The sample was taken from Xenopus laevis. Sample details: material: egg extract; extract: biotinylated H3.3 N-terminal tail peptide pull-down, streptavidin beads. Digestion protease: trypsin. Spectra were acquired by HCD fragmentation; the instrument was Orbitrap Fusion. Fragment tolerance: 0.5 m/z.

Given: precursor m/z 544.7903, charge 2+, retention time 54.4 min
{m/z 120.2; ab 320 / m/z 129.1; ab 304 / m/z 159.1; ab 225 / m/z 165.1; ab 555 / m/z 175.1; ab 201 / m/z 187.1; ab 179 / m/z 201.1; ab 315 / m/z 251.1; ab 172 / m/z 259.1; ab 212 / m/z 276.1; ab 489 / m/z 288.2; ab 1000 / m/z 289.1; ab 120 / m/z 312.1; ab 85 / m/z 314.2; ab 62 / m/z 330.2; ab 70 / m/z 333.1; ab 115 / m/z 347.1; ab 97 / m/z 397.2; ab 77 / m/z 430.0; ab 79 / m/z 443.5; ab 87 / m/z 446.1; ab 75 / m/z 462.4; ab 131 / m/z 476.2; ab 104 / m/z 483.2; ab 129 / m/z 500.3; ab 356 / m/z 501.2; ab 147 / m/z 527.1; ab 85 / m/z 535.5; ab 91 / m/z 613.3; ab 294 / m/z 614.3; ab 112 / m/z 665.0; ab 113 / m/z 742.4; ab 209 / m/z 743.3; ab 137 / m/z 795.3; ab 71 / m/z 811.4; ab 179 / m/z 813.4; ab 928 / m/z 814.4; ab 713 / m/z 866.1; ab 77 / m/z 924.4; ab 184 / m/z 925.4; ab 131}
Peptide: FQAEIPDLR (0.99)
Chemical formula: C49H77N13O15 | Error: -0.1 ppm | Explained intensity: 56% | Backbone bonds with an ion: 6 of 8 | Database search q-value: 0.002 | Source protein: Mitotic deacetylase-associated SANT domain protein isoform X1 (mideas.L, A0A8J0TLL8) | Order not shown by the fragments: F1-Q2, P6-D7
Annotated peaks: 175.1: y1; 251.1: y4(2+); 259.1: b2-NH3; 276.1: b2; 288.2: y2; 330.2: b3-NH3; 347.1: b3; 462.4: y8-H2O(2+); 476.2: b4; 483.2: y4-NH3; 500.3: y4; 501.2: y4 M+1; 613.3: y5; 614.3: y5 M+1; 742.4: y6; 795.3: y7-H2O; 813.4: y7; 924.4: y8-NH3; 925.4: y8-NH3 M+1